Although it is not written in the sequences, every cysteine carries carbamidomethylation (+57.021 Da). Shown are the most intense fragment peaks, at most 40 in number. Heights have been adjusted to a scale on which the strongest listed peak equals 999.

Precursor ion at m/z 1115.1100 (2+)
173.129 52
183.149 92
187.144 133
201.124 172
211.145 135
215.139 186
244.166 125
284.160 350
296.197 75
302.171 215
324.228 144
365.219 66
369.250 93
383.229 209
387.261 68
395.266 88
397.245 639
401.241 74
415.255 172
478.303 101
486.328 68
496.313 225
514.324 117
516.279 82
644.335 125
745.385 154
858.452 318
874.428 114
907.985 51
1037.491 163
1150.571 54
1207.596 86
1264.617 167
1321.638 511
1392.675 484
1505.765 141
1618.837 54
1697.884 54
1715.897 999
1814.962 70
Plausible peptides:
1) TLSIVPLLAGGGLYETGAGGSAPK, probability 0.99
Modifications: none
Elemental formula: C100H165N25O32
Precursor mass error: +0.1 ppm
Cleavages seen: 17 of 23
Source protein: Isocitrate dehydrogenase [NADP] (NAMH_1235, B9L5J0)
Location: 564-587
Order not fixed by the main ion series: T1-L2, G17-A18, G19-A22, P23-K24
Fragment assignments:
- 244.166: y(2)
- 516.279: y(6)
- 644.335: y(8)
- 745.385: y(9)
- 874.428: y(10)
- 1037.491: y(11)
- 1150.571: y(12)
- 1207.596: y(13)
- 1264.617: y(14)
- 1321.638: y(15)
- 1392.675: y(16)
- 1505.765: y(17)
- 1618.837: y(18)
- 1715.897: y(19)
- 858.452: y(19)(2+)
- 1814.962: y(20)
- 907.985: y(20)(2+)
- 215.139: b(2)
- 302.171: b(3)
- 415.255: b(4)
- 514.324: b(5)
- 1697.884: y(19)-18
- 284.160: b(3)-18
- 397.245: b(4)-18
- 496.313: b(5)-18
- 187.144: a(2)
- 387.261: a(4)
- 486.328: a(5)
- 173.129: internal LS-28
- 183.149: internal PL-28
- 201.124: internal LS
- 211.145: internal PL
- 324.228: internal PLL
- 395.266: internal PLLA

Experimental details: Species: Nautilia sp. PV-1. The sample: strain: PV-1; material: cells; genome: NZ_CP026530. Digestion was done with trypsin. Acquired on Q Exactive HF.